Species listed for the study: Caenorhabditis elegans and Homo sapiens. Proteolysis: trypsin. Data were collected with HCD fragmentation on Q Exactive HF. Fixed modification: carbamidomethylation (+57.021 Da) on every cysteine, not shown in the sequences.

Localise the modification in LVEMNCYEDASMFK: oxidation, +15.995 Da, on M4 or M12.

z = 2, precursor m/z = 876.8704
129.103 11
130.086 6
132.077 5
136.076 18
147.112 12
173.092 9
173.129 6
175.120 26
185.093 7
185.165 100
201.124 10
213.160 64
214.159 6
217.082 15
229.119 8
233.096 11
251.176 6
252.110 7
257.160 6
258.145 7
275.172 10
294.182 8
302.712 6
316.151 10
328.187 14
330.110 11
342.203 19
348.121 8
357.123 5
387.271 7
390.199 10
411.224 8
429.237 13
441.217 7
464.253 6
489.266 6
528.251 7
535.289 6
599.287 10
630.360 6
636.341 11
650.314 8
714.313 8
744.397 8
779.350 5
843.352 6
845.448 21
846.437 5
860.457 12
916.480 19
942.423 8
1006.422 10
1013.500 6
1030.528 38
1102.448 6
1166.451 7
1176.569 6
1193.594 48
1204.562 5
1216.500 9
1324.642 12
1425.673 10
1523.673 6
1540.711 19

When tested against y5 at 599.287, y6 at 714.313 and y8 at 1006.422, the placement at M12 holds and the placement at M4 does not. The location is M12: LVEMNCYEDASM[Oxidation]FK.

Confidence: 0.99
Marked peaks:
147.112	y1
294.182	y2
441.217	y3
528.251	y4
599.287	y5
714.313	y6
843.352	y7
1006.422	y8
1166.451	y9
213.160	b2
342.203	b3
129.103	y1-H2O
130.086	y1-NH3
464.253	y4-CH4SO
535.289	y5-CH4SO
650.314	y6-CH4SO
942.423	y8-CH4SO
1102.448	y9-CH4SO
1216.500	y10-CH4SO
185.165	a2
136.076	imm(Y)
Further peaks fit a co-eluting peptide: IVDTMYNATNNELVR (2+, m/z 876.94): y1 175.120, b3 328.187, y3 387.271, b4 429.237, y5 630.360, y6 744.397, y7 845.448, y8 916.480, y9 1030.528, y10 1193.594, y12 1425.673, y13 1540.711